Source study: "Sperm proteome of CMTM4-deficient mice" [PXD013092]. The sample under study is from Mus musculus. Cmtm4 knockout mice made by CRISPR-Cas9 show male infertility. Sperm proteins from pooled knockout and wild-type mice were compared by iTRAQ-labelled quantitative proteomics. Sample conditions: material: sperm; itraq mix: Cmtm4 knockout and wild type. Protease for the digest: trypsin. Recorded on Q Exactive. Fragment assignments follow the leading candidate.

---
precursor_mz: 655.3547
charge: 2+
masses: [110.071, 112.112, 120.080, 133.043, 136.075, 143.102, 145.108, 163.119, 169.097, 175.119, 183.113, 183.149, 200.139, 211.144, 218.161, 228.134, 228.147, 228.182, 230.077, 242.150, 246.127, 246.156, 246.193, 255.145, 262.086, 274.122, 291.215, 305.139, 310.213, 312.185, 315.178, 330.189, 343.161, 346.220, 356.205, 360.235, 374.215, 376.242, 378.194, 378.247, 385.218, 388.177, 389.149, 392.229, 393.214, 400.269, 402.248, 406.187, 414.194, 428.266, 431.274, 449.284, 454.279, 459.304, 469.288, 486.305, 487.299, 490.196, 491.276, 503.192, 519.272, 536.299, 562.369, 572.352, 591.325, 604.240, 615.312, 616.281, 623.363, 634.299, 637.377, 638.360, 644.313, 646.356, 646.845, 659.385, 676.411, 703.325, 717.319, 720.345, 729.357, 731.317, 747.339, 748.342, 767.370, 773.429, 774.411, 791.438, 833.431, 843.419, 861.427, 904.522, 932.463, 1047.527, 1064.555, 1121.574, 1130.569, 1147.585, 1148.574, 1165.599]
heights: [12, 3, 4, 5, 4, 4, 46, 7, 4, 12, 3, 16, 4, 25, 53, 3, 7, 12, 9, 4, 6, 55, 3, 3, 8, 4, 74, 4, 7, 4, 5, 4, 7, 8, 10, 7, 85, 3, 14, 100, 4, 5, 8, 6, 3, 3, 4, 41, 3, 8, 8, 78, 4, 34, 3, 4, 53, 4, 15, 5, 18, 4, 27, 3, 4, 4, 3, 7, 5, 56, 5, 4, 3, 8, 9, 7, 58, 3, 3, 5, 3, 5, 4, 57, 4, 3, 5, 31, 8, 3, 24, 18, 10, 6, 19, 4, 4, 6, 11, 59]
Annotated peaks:
y(1) +K[+144.1021]: 291.215
y(2) +S: 378.247
y(3) +A: 449.284
y(4) +L: 562.369
y(5) +N: 676.411
y(6) +D: 791.438
y(7) +L: 904.522
y(8) +C[+57.0215]: 1064.555
b(1) +[+144.1021]-T: 246.156
b(2) +C[+57.0215]: 406.187
b(3) +L: 519.272
b(4) +D: 634.299
b(5) +N: 748.342
b(6) +L: 861.427
b(7) +A: 932.463
y(2)-H2O: 360.235
y(3)-H2O: 431.274
y(5)-NH3: 659.385
y(6)-H2O: 773.429
y(6)-NH3: 774.411
y(8)-NH3: 1047.527
b(2)-H2O: 388.177
b(5)-NH3: 731.317
b(6)-H2O: 843.419
a(1): 218.161
a(2): 378.194
a(3): 491.276
a(5): 720.345
a(6): 833.431
precursor-H2O++: 646.356
precursor-NH3++: 646.845
int(NL-CO): 200.139
int(NL): 228.134
int(DN): 230.077
int(C[+57.0215]L-CO): 246.127
int(C[+57.0215]L): 274.122
int(LDN): 343.161
int(C[+57.0215]LD): 389.149
int(C[+57.0215]LDN): 503.192
Imm-C(cam): 133.043
intact tag: 145.108
Best candidate: [+144.1021]-TC[+57.0215]LDNLASK[+144.1021]
Probability: 99%
Mods: an iTRAQ 4-plex tag on the N-terminus, carbamidomethylation on C2 and an iTRAQ 4-plex tag on K9 | Molecular formula: C49[13C]6H96N14[15N]2O18S | Monoisotopic mass: 1308.6951 Da | Precursor mass error: -0.2 ppm | Protein: Ras GTPase-activating-like protein IQGAP1 (Iqgap1, Q9JKF1) | Position in protein: 1533-1541 | Taxon: Mus musculus | Stretches of unproven order: none